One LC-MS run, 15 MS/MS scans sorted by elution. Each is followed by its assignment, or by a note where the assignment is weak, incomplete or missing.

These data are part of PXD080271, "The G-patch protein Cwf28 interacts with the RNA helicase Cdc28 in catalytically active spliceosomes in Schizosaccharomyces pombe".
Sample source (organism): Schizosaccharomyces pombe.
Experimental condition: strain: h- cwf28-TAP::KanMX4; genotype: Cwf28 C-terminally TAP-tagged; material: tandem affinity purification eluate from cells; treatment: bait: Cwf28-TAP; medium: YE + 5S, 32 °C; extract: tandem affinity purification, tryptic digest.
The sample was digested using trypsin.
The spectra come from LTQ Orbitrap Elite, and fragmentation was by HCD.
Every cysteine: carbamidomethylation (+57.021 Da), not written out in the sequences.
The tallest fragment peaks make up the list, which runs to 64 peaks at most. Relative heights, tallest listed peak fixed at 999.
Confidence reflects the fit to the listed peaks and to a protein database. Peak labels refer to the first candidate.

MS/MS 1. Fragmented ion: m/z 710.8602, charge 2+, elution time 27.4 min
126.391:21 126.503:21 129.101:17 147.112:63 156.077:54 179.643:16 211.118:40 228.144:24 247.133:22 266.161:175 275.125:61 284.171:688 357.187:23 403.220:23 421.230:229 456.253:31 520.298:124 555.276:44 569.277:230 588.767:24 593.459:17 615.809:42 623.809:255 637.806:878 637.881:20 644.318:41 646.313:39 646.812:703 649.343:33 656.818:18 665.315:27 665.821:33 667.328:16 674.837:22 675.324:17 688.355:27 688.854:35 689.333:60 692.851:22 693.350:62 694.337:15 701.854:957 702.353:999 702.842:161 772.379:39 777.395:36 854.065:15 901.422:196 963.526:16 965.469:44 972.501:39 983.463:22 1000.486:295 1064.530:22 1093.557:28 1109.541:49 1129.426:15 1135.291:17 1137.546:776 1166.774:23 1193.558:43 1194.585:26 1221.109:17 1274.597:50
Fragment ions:
  129.10 y1-18
  147.11 y1
  211.12 b2-17
  228.14 b2
  266.16 y2-18
  275.13 int. HH
  284.17 y2
  357.19 b3
  403.22 y3-18
  421.23 y3
  456.25 b4
  520.30 y4
  569.28 b10^2+
  588.77 y10-17^2+
  637.81 b11^2+
  644.32 b6
  649.34 y5
  701.85 prec-18^2+
  702.35 prec-17^2+
  772.38 b7
  777.40 y6
  901.42 b8
  965.47 y8
  983.46 b9-17
  1000.49 b9
  1064.53 y9
  1137.55 b10
  1193.56 y10
  1274.60 b11
Sequences that fit:
1. AREVGMQEVHHK | almost certain, 99%
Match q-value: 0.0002 | Order taken from the database: A1-R2, G5-M6

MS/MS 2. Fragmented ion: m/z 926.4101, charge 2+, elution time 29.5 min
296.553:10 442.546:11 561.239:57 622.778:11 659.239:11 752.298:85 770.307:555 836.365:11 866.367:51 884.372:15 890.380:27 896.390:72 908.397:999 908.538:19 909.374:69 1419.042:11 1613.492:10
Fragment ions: no ion series assigned
Sequences that fit: unknown

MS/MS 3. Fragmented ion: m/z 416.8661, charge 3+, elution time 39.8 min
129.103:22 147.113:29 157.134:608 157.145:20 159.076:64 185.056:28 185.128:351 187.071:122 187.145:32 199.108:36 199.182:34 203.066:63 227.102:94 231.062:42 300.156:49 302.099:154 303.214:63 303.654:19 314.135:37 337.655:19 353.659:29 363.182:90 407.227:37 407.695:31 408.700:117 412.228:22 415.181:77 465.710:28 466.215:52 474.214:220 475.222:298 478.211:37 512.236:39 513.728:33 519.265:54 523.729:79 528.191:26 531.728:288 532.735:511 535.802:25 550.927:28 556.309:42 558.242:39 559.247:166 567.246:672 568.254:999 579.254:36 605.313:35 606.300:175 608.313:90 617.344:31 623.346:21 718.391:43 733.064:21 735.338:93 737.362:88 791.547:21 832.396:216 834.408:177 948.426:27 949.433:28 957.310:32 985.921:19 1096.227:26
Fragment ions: no ion series assigned
Sequences that fit: not identified

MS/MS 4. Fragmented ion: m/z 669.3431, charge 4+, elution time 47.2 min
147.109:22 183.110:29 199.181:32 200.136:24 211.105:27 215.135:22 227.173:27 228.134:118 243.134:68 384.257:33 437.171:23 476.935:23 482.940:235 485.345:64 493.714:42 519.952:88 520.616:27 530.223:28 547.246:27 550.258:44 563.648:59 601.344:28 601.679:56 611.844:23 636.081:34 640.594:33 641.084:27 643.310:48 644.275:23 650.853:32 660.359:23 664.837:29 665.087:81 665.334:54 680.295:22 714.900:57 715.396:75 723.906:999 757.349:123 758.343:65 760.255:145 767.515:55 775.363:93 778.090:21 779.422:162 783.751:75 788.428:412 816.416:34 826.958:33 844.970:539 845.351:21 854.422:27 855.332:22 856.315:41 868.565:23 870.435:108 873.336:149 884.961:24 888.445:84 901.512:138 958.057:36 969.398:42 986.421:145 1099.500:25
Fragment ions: no ion series assigned
Sequences that fit: unassigned

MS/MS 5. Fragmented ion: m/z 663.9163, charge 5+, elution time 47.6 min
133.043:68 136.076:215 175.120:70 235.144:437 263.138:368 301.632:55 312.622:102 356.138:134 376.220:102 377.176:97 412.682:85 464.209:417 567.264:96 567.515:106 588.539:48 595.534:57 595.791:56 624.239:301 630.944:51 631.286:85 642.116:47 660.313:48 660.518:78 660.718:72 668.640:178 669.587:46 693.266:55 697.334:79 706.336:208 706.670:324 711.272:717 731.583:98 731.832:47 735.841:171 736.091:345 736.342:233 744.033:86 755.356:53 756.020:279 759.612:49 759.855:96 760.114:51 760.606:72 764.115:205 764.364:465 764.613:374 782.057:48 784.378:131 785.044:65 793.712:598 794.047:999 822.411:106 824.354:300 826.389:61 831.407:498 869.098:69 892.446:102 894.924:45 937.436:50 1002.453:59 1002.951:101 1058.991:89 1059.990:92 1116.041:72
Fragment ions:
  133.04 imm C(cam)
  136.08 imm Y
  175.12 y1
  235.14 a2
  263.14 b2
  312.62 y5^2+
  356.14 y6^2+
  376.22 b3
  377.18 y3
  412.68 y7^2+
  464.21 y4
  624.24 y5
  660.31 prec-18^5+
  660.52 prec-17^5+
  660.72 prec-17^5+ 13C
  693.27 y6-18
  711.27 y6
  755.36 y13-18^2+
  756.02 b20^3+
  764.36 y13^2+
  793.71 b21^3+
  794.05 b21^3+ 13C
  824.35 y7
  826.39 b15^2+
  831.41 b22^3+
  869.10 b23^3+
  894.92 b16^2+
  937.44 y8
Sequences that fit:
1. YVLPGHEGSVNHVDFHPHQDIILSCSSDR | highly likely, 90%
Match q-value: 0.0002 | Order taken from the database: Y1-V2, P4-F15, P17-D20, S27-D28

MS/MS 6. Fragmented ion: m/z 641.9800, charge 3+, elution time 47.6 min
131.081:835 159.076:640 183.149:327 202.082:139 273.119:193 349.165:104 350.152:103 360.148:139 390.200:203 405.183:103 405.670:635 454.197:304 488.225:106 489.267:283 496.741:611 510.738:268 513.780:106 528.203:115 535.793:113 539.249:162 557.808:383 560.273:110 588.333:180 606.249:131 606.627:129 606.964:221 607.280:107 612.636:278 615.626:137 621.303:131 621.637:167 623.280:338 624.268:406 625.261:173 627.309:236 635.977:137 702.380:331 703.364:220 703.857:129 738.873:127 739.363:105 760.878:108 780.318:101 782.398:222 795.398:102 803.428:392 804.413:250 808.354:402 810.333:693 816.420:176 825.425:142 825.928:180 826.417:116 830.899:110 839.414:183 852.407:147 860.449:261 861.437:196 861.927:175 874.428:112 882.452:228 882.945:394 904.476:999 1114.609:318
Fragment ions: no ion series assigned
Sequences that fit: no confident match

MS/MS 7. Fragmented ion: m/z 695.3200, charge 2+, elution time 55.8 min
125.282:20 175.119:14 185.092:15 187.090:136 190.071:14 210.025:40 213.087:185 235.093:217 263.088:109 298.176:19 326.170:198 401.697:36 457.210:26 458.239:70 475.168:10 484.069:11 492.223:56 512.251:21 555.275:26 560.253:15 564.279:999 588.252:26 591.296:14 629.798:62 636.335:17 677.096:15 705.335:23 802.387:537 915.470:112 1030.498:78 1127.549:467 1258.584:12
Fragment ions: no ion series assigned
Sequences that fit: no confident match

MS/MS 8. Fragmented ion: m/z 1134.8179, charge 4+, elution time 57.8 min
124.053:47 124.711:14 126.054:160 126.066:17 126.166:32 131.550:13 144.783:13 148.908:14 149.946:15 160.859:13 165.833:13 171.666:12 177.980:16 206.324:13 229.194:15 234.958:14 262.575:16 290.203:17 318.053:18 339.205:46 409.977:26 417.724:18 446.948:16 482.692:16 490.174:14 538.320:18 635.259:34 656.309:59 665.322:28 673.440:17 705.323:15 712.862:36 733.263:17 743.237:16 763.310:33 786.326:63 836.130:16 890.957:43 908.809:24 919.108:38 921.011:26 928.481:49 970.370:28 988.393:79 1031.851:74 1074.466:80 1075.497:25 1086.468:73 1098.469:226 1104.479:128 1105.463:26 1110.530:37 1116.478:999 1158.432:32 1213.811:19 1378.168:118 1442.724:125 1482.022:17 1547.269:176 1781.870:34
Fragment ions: no ion series assigned
Sequences that fit: unassigned

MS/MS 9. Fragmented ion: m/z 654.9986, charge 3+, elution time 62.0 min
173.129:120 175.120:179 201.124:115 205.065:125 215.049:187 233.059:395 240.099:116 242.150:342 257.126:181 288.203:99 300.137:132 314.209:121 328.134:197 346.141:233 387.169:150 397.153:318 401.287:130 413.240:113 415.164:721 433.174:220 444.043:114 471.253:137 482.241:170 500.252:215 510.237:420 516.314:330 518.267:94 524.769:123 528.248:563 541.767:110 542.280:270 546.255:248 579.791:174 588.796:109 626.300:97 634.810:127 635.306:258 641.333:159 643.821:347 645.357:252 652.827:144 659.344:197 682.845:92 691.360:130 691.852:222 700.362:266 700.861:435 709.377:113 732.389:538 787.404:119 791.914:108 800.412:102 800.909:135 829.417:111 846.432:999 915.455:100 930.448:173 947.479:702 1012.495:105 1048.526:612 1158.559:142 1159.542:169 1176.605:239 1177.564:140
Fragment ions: no ion series assigned
Sequences that fit: unassigned

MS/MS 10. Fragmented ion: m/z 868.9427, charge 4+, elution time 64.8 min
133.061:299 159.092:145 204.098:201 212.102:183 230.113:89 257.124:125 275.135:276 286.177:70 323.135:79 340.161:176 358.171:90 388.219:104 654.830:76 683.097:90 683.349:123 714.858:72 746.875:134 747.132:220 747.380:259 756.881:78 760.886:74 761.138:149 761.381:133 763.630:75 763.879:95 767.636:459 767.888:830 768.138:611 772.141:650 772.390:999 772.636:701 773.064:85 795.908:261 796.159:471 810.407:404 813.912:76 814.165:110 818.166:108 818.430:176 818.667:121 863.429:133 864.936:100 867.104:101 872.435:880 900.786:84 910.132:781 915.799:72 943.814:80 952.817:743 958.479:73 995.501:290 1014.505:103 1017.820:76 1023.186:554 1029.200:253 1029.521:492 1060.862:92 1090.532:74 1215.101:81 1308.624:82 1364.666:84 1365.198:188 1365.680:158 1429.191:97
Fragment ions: no ion series assigned
Sequences that fit: none found

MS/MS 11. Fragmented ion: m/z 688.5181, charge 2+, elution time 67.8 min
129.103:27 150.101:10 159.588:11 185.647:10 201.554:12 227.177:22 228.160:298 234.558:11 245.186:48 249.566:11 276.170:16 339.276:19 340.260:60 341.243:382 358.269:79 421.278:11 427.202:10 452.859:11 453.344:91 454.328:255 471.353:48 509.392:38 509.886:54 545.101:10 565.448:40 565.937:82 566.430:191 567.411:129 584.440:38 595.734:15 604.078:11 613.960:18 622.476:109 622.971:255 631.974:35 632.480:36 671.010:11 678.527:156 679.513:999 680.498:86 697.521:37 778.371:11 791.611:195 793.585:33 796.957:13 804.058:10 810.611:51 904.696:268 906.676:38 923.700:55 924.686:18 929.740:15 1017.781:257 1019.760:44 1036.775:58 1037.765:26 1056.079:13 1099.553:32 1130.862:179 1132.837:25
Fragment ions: no ion series assigned
Sequences that fit: none found

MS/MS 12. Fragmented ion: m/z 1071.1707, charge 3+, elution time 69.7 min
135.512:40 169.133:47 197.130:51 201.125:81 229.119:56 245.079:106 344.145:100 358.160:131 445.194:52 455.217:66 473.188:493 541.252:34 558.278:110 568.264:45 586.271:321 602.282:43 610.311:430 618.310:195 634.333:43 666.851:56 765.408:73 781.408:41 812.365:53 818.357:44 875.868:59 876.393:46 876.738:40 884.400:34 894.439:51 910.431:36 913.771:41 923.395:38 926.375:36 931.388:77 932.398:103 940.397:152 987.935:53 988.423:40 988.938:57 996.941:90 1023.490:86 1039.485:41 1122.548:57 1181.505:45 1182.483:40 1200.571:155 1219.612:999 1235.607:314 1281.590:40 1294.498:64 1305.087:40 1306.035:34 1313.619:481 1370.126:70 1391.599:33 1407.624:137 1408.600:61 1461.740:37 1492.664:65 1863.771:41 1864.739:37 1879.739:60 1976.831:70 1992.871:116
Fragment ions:
  169.13 int. PV-28
  197.13 int. PV
  201.13 a2
  229.12 b2
  245.08 int. DE
  344.15 b3
  358.16 int. IDE
  445.19 a4
  455.22 int. DELP
  473.19 b4
  558.28 a5
  568.26 b5-18
  586.27 b5
  602.28 int. PVEEF
  610.31 y11^2+
  666.85 y12^2+
  765.41 y7
  812.37 b7
  875.87 b15^2+
  894.44 y8
  931.39 b16-18^2+
  940.40 b16^2+
  987.94 b17-18^2+
  988.42 b17-17^2+
  996.94 b17^2+
  1023.49 y9
  1122.55 y10
  1200.57 y21^2+
  1219.61 y11
  1305.09 y23-17^2+
  1313.62 y23^2+
  1461.74 y13
  1992.87 b17
Sequences that fit:
1. DIDELPEPSNM(+15.99)KDYSEIPVEEFGAAMLR | highly likely, 90%
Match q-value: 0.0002 | Order taken from the database: D1-I2, P6-E7, P8-S15, F22-R28

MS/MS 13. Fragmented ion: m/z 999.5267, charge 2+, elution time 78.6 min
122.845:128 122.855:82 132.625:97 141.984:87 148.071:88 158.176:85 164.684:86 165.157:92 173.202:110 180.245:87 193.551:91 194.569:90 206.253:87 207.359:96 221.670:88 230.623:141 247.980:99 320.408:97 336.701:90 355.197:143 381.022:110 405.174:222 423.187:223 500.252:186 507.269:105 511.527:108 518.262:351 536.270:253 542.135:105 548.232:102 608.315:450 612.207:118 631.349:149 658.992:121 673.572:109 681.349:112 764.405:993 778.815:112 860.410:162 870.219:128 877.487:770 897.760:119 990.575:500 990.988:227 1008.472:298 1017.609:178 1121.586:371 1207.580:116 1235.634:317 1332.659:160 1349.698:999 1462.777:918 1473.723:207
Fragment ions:
  405.17 b4-18
  423.19 b4
  507.27 y4
  518.26 b5-18
  536.27 b5
  608.32 y5
  631.35 b6-18
  764.41 y7
  860.41 b8-17
  877.49 y8
  990.58 y9
  1008.47 b9
  1332.66 y12-17
  1349.70 y12
  1462.78 y13
Sequences that fit:
1. TAYSIINNMIIGVTQGFR | almost certain, 99%
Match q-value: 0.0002 | Order taken from the database: T1-S4, N7-M9, G12-V13, Q15-R18

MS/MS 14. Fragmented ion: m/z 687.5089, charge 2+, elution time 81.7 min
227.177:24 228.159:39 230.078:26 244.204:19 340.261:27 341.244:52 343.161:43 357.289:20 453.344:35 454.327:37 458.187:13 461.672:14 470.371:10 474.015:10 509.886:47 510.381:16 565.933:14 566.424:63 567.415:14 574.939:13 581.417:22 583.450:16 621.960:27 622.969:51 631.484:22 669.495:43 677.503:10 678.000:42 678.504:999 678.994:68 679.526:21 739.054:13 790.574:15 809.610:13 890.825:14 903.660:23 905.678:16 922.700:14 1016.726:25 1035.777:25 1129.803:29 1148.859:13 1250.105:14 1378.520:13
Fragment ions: no ion series assigned
Sequences that fit: no peptide assigned

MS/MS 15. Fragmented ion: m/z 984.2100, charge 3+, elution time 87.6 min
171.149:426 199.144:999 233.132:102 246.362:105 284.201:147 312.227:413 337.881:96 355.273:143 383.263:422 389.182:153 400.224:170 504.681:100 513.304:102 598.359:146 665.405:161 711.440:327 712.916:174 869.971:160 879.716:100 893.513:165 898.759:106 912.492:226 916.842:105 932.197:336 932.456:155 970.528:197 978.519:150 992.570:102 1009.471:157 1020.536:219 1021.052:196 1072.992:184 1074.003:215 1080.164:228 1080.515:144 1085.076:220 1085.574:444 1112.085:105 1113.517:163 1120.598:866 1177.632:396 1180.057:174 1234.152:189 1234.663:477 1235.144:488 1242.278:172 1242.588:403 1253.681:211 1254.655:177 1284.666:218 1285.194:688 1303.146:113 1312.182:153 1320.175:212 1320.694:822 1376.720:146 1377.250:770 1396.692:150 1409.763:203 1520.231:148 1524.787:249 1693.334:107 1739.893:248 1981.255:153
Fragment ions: no ion series assigned
Sequences that fit: none found